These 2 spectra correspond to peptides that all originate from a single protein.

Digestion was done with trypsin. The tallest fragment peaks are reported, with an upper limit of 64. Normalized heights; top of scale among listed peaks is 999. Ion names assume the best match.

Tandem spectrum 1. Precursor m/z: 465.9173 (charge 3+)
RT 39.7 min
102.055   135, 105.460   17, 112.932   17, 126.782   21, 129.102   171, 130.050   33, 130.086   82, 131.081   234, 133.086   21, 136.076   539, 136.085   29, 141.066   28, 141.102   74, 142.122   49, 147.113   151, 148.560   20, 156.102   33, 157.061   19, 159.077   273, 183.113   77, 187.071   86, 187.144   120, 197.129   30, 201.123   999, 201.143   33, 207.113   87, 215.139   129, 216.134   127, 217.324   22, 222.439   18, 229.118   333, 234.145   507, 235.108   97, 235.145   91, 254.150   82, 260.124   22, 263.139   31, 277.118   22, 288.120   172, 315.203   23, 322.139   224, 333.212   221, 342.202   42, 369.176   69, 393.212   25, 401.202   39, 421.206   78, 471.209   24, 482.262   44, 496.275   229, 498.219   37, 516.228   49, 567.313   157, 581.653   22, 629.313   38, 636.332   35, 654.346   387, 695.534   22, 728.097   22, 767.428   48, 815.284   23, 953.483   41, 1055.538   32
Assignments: 147.113 is y1 +K, 234.145 is y2 +S, 333.212 is y3 +V, 496.275 is y4 +Y, 567.313 is y5 +A, 654.346 is y6 +S, 767.428 is y7 +I, 229.118 is b2 +DL, 342.202 is b3 +I, 629.313 is b6 +TGE, 129.102 is y1-18, 130.086 is y1-17, 216.134 is y2-18, 315.203 is y3-18, 636.332 is y6-18, 482.262 is b5-18, 201.123 is a2, 131.081 is int(TG-28), 141.066 is int(TG-18), 159.077 is int(TG), 187.071 is int(GE), 187.144 is int(IT-28), 197.129 is int(IT-18), 207.113 is int(AY-28), 215.139 is int(IT), 235.108 is int(AY), 235.145 is int(YV-28), 263.139 is int(YV), 288.120 is int(TGE), 322.139 is int(SAY), 401.202 is int(ITGE), 421.206 is int(SAYV), 102.055 is immonium E, 136.076 is immonium Y
Match: DLITGEISAYVSK (secure, 99%)

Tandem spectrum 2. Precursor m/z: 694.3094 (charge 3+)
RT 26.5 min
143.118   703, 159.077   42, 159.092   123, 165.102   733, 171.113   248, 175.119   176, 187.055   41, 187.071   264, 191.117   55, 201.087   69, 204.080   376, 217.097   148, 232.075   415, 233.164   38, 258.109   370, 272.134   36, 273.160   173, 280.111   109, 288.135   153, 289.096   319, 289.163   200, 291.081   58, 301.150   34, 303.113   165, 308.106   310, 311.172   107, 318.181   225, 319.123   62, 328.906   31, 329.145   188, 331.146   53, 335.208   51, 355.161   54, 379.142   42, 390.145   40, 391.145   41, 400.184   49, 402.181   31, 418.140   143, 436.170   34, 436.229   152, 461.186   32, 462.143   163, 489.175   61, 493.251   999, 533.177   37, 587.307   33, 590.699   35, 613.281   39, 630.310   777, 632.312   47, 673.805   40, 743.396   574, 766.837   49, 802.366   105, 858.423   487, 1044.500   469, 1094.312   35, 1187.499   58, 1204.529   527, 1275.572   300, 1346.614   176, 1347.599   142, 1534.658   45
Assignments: 175.119 is y1 +R, 289.163 is y2 +N, 436.229 is y3 +F, 493.251 is y4 +G, 630.310 is y5 +H, 743.396 is y6 +L, 858.423 is y7 +D, 1044.500 is y8 +W, 1204.529 is y9 +C(+57.02), 1275.572 is y10 +A, 1346.614 is y11 +A, 673.805 is y11^2, 766.837 is y13^2 +GE, 802.366 is y14^2 +A, 171.113 is b2 +GL, 318.181 is b3 +F, 272.134 is y2-17, 613.281 is y5-17, 1187.499 is y9-17, 143.118 is a2, 159.077 is int(GE-28), 187.071 is int(GE), 201.087 is int(EA), 204.080 is int(C(+57.02)A-28), 232.075 is int(C(+57.02)A), 258.109 is int(AGE), 280.111 is int(FC(+57.02)-28), 289.096 is int(C(+57.02)AG), 303.113 is int(AAC(+57.02)), 308.106 is int(FC(+57.02)), 329.145 is int(AGEA), 379.142 is int(FC(+57.02)A), 418.140 is int(C(+57.02)AGE), 462.143 is int(C(+57.02)WD), 533.177 is int(AC(+57.02)WD), 159.092 is immonium W
Match: GLFC(+57.02)AGEAAC(+57.02)WDLHGFNR (secure, 99%)

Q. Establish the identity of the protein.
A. Fumarate reductase flavoprotein subunit (frdA, O06913, Helicobacter pylori).

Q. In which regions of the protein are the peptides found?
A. DLITGEISAYVSK (198-210), GLFCAGEAACWDLHGFNR (414-431).

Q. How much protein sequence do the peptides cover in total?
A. Covered residues: 31/714 (4%).